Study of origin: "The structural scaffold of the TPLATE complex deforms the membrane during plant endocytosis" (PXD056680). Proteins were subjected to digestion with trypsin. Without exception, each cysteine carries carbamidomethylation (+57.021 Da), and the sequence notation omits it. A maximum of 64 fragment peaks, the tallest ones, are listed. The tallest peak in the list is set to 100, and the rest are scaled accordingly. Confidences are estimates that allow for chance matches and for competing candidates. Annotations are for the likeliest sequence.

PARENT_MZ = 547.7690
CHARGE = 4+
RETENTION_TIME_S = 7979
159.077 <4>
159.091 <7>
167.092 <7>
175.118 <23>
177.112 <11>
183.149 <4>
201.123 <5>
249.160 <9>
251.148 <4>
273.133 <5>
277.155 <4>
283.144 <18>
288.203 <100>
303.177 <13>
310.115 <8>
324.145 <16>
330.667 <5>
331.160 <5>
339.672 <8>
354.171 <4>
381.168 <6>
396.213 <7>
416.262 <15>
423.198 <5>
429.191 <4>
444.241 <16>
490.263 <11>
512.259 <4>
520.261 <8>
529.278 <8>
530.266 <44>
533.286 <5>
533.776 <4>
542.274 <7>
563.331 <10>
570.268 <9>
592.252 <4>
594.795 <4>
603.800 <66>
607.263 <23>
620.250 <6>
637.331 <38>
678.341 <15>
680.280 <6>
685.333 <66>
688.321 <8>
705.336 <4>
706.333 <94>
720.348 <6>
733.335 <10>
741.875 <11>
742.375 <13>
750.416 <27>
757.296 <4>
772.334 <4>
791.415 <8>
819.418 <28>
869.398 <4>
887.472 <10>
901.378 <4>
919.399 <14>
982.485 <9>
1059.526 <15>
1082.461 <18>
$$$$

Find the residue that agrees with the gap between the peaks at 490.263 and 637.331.
The separation is 147.068, consistent with phenylalanine (F) at residue mass 147.068.

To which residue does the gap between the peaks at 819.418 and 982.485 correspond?
The gap amounts to 163.067; the matching residue is tyrosine (Y) at residue mass 163.063.

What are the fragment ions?
Imm-W 159.091 | y1 175.118 | int. IY-CO 249.160 | int. IY 277.155 | y2 288.203 | int. GDH 310.115 | b2 324.145 | b3 381.168 | int. GDHL 423.198 | y7^2+ 444.241 | y4 490.263 | y9^2+ 530.266 | y10-H2O^2+ 594.795 | y10^2+ 603.800 | b5 607.263 | y5 637.331 | a6 678.341 | y11^2+ 685.333 | b6-H2O 688.321 | b6 706.333 | y12^2+ 741.875 | y12^2+ 13C 742.375 | y6 750.416 | y13^2+ 791.415 | b7 819.418 | y7 887.472 | b8 982.485 | y9 1059.526

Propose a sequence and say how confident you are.
WHGPEVIYFGDHLFSDLR (high)

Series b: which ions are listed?
b2, b3, b5, b6, b7 and b8.

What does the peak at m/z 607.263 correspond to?
mz=607.263; ion=b5; description=the first 5 residues (WHGPE), charge 1+

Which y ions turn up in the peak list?
y1, y2, y4, y5, y6, y7, y9, y10, y11, y12 and y13.